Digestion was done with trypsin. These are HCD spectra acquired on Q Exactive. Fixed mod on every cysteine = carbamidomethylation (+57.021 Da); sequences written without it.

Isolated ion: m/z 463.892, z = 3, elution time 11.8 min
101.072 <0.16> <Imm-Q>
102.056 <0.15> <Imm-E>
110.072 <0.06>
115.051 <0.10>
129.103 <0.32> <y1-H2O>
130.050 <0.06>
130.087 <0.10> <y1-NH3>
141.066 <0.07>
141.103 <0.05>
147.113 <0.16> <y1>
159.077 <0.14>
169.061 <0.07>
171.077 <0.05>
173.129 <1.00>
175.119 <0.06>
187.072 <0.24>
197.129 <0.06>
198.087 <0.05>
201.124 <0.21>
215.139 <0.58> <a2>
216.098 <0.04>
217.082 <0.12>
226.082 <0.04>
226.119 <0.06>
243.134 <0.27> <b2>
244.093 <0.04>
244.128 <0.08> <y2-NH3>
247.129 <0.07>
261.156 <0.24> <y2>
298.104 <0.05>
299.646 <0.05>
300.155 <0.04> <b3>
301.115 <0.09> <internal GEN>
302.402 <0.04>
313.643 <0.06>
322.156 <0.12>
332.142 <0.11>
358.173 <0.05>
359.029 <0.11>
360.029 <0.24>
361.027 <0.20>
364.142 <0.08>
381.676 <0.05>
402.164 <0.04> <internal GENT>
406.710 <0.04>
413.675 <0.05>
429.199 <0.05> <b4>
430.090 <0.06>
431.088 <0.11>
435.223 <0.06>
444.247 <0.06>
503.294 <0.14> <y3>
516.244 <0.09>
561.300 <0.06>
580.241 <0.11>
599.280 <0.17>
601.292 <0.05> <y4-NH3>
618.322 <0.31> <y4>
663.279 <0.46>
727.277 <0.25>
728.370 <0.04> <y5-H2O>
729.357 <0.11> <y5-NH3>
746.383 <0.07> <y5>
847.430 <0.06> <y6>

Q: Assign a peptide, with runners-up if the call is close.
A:
1. LEGENTQDK[GG]NK: 99%

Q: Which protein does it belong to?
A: Staphylococcal nuclease domain-containing protein 1 (SND1, Q7KZF4), residues 378 to 388.

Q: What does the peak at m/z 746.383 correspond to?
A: mz=746.383; ion=y5; description=the last 5 residues (QDKNK), charge 1+

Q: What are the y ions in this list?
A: y1, y2, y3, y4, y5 and y6.

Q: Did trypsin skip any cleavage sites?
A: No missed sites.